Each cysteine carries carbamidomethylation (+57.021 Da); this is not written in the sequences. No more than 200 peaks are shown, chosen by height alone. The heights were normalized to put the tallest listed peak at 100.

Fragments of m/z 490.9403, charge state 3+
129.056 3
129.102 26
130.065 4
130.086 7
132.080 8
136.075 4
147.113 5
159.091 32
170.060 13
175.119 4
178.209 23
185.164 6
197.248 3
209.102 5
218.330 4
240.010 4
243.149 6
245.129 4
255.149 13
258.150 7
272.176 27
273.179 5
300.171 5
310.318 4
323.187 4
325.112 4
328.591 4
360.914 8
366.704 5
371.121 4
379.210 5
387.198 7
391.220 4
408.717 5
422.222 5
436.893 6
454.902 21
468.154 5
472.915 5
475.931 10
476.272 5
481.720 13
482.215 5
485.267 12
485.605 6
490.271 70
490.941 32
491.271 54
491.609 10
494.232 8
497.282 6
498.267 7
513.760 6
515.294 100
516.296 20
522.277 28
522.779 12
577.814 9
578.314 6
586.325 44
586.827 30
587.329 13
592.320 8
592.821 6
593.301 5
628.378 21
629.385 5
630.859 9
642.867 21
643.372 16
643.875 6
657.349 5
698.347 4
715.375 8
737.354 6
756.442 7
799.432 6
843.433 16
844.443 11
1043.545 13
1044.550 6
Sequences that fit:
* WLKGTEQLPRDK: 95%
Chemical formula: C66H107N19O19; Theoretical neutral mass: 1469.7991 Da; Precursor error: +0.0 ppm; Share of listed intensity explained: 57%; Bonds covered: 8 of 11; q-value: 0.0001; Observed mass: 1469.799 Da; Residues the ladder does not order: T5-E6, P9-D11
Annotated peaks:
y4 515.294
parent+++ M+1 491.271
imm W 159.091
parent+++ 490.941
y9++ 522.277
a2 272.176
y1-H2O 129.102
y5 628.378
y11++ 642.867
y4 M+1 516.296
y11++ M+1 643.372
b7 843.433
y9 1043.545
y9++ M+1 522.779
parent-NH3+++ 485.267
b7 M+1 844.443
parent+++ M+2 491.609
y10-NH3++ 577.814
b6 715.375
y4++ 258.150
y1-NH3 130.086
y4-NH3 498.267
y6 756.442
y9 M+1 1044.550
b4++ 243.149
y11++ M+2 643.875
y4-H2O 497.282
y10-NH3++ M+1 578.314
y9-NH3++ 513.760
parent-NH3+++ M+1 485.605
y1 147.113
a2 M+1 273.179
b2 300.171
y5 M+1 629.385
b7++ 422.222
b6-NH3 698.347
y10+++ 391.220

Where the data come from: The specimen is from Macaca mulatta. Sample conditions: material: depleted plasma; health: cortical injury of primary motor cortex; time: 14 days after injury (before second infusion). The digesting enzyme was trypsin. The measurements used Orbitrap Fusion Lumos as the mass spectrometer and HCD for fragmentation.